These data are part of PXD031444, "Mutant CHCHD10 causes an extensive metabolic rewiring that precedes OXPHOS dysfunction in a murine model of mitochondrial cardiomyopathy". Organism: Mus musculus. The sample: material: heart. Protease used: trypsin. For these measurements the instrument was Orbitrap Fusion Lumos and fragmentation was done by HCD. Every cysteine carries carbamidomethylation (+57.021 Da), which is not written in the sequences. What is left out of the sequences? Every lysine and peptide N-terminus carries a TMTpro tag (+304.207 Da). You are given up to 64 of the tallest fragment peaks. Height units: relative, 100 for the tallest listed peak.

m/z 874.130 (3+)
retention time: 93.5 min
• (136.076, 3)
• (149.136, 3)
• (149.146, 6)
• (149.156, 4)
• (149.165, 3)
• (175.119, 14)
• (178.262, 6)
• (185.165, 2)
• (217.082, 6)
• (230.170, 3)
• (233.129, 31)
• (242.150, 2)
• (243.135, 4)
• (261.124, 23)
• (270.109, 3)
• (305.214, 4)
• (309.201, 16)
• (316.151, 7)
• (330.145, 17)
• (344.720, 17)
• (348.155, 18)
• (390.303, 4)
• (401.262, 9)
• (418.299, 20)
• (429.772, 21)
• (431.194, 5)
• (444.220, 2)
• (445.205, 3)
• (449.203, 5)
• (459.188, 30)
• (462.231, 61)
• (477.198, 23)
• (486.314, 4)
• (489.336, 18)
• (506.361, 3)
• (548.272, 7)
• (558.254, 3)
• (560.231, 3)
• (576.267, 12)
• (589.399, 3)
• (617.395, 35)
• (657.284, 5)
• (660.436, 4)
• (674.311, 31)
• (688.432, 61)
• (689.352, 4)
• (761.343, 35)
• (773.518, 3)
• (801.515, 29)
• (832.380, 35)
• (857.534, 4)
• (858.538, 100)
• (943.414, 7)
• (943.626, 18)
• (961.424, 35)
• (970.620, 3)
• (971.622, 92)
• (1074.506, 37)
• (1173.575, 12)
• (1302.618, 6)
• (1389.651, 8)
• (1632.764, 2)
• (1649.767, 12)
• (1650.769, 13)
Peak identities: 136.08 -> imm. Y, 175.12 -> y1, 217.08 -> internal SE, 233.13 -> internal PY-CO, 242.15 -> internal ALG, 243.14 -> internal IE, 261.12 -> internal PY, 270.11 -> internal PDG, 305.21 -> intact tag, 316.15 -> internal SEV, 330.15 -> internal PYS-H2O, 348.16 -> internal PYS, 390.30 -> a1, 418.30 -> b1, 444.22 -> y4-H2O, 445.21 -> y4-NH3, 462.23 -> y4, 477.20 -> internal PYSE, 489.34 -> b2, 560.23 -> y5-NH3, 576.27 -> internal PYSEV, 589.40 -> a3, 617.40 -> b3, 657.28 -> y6-NH3, 660.44 -> a4, 674.31 -> y6, 688.43 -> b4, 689.35 -> internal PYSEVI, 761.34 -> y7, 773.52 -> a5, 801.52 -> b5, 832.38 -> y8, 858.54 -> b6, 943.41 -> y9-H2O, 943.63 -> a7, 961.42 -> y9, 971.62 -> b7, 1074.51 -> y10, 1173.58 -> y11, 1302.62 -> y12, 1389.65 -> y13, 1649.77 -> y15, 1650.77 -> y15 isotope
Best candidate: LAQALGLPYSEVIEASPDGTER
Probability correct: 99%
Not ruled out: nothing close
PTMs: only the fixed ones; Elemental formula: C109[13C]7H187N27[15N]2O39; Intensity explained: 85%; Cleavages seen: 17 of 21; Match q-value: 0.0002; Precursor neutral mass: 2619.368 Da